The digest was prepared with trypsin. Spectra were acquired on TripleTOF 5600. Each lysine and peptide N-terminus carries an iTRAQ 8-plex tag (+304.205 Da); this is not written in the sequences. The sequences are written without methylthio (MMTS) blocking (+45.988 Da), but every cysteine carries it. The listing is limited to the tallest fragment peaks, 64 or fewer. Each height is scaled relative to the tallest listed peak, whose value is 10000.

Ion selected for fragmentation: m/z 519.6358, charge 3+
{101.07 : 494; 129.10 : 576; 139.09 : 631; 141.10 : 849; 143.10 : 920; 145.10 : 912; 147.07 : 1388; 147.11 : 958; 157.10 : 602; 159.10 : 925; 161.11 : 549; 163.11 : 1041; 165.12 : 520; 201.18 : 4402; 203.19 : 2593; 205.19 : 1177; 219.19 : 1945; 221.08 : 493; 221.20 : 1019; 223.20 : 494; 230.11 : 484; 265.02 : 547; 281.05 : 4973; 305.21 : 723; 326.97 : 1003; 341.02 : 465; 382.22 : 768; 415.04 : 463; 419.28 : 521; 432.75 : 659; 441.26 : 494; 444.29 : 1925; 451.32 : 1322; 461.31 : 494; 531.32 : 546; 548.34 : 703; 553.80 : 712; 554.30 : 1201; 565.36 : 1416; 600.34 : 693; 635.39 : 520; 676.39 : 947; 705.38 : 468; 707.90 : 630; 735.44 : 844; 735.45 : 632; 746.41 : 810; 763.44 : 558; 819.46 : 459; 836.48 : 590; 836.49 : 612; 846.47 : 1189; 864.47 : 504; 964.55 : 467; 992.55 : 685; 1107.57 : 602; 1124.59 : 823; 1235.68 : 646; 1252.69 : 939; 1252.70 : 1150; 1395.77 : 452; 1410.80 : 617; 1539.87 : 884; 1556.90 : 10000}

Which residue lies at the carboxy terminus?
Lysine, symbol K.

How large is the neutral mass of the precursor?
1555.886 Da, found by subtracting 1.00728 from the m/z and multiplying the difference by 3.

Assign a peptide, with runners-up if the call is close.
RSSQTQNK
Confidence: 0.99

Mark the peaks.
101.07 (imm. Q), 305.21 (cleaved tag), 382.22 (b4^2+), 432.75 (b5^2+), 451.32 (y1), 461.31 (b1), 531.32 (b2-17), 548.34 (b2), 553.80 (b7^2+), 565.36 (y2), 635.39 (b3), 676.39 (y3-17), 746.41 (b4-17), 763.44 (b4), 836.49 (a5), 846.47 (b5-18), 864.47 (b5), 964.55 (a6), 992.55 (b6), 1556.90 (prec)

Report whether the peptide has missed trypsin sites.
Uncut after R1; total 1.

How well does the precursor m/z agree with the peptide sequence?
m/z (calc) = 519.6370; error = -2.3 ppm.

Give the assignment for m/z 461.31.
The ion at m/z 461.31 is b1, corresponding to the first residue (R), charge 1+.

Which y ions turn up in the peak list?
y1 and y2.